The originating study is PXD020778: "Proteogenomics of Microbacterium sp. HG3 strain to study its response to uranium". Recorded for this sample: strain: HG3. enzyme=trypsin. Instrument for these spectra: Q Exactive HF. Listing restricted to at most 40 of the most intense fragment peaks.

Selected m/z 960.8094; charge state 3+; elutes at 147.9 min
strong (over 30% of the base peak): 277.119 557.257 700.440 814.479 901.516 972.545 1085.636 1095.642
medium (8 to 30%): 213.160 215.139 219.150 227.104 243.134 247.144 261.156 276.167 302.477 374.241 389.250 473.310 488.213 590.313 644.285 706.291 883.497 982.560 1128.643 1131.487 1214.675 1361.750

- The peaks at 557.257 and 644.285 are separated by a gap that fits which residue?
  The distance between the peaks is 87.028, which fits the residue mass of serine (S), 87.032.

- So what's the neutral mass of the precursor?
  2879.406 Da, calculated as (m/z − 1.00728) × 3.

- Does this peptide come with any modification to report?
  No modification to report.

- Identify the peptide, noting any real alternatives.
  LEENASPENFMSAVFELASNPTLLTR (confident)

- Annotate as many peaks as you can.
  215.139,a(2)
219.150,internal VF-CO
227.104,internal PE
243.134,b(2)
247.144,internal VF
276.167,y(2)
277.119,internal FE
389.250,y(3)
488.213,internal PENF
557.257,b(5)
644.285,b(6)
700.440,y(6)
706.291,internal PENFMS
814.479,y(7)
883.497,y(8)-H2O
901.516,y(8)
972.545,y(9)
1085.636,y(10)
1131.487,b(10)
1214.675,y(11)
1361.750,y(12)

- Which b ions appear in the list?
  b2, b5, b6 and b10.

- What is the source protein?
  L-glutamate gamma-semialdehyde dehydrogenase (MLI01_22490, A0A4Y4BAM9, Microbacterium maritypicum), residues 419 to 444 (not unique: other genes encoding it, 2).

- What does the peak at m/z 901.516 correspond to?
  The ion y(8) gives the peak at m/z 901.516; it corresponds to the last 8 residues (SNPTLLTR), charge 1+.